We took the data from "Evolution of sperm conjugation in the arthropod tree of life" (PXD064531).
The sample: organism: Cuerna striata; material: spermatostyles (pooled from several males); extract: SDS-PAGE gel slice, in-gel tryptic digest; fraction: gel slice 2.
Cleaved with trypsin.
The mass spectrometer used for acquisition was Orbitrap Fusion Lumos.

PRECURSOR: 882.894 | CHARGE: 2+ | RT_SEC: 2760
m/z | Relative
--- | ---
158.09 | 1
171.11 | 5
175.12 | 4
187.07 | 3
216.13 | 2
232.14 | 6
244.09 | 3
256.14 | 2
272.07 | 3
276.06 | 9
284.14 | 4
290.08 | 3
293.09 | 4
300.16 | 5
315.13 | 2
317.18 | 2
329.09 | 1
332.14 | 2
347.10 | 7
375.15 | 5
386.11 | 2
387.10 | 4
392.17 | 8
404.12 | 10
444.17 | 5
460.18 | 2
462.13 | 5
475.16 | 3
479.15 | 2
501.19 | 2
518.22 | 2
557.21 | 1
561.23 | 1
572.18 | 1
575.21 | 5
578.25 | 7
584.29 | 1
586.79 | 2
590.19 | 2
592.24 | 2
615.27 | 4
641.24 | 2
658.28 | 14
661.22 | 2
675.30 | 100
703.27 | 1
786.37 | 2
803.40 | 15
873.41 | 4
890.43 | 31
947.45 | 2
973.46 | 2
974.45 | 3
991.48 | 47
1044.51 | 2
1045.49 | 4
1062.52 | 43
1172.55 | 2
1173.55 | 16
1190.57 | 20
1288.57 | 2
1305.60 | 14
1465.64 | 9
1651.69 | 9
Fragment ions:
175.12 y1
232.14 y2
392.17 y3
578.25 y4
675.30 y5
803.40 y6
890.43 y7
991.48 y8
1062.52 y9
1190.57 y10
1305.60 y11
1465.64 y12
1651.69 y14
171.11 b2
300.16 b3
460.18 b4
575.21 b5
703.27 b6
158.09 y1-NH3
375.15 y3-NH3
561.23 y4-NH3
658.28 y5-NH3
786.37 y6-NH3
873.41 y7-NH3
973.46 y8-H2O
974.45 y8-NH3
1044.51 y9-H2O
1045.49 y9-NH3
1172.55 y10-H2O
1173.55 y10-NH3
586.79 y10-H2O++
1288.57 y11-NH3
557.21 b5-H2O
187.07 int GE
216.13 int SK
244.09 int DQ
256.14 int PW-CO
272.07 int EC[Carbamidomethyl]-H2O
276.06 int C[Carbamidomethyl]D
284.14 int PW
290.08 int EC[Carbamidomethyl]
315.13 int DQA
317.18 int TSK
329.09 int GEC[Carbamidomethyl]-H2O
347.10 int GEC[Carbamidomethyl]
404.12 int C[Carbamidomethyl]DQ
444.17 int PWC[Carbamidomethyl]
462.13 int GEC[Carbamidomethyl]D
475.16 int C[Carbamidomethyl]DQA
501.19 int PWC[Carbamidomethyl]G
Sequence: IGEC[Carbamidomethyl]DQATSKPWC[Carbamidomethyl]GR [confident]
Elemental formula: C72H113N23O25S2
Calculated monoisotopic mass: 1763.7719 Da
Share of listed intensity explained: 94%
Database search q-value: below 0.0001
Protein: Uncharacterized protein (g.23122, A0A1B6FGV6)
Measured neutral mass: 1763.773 Da
Order taken from the database: none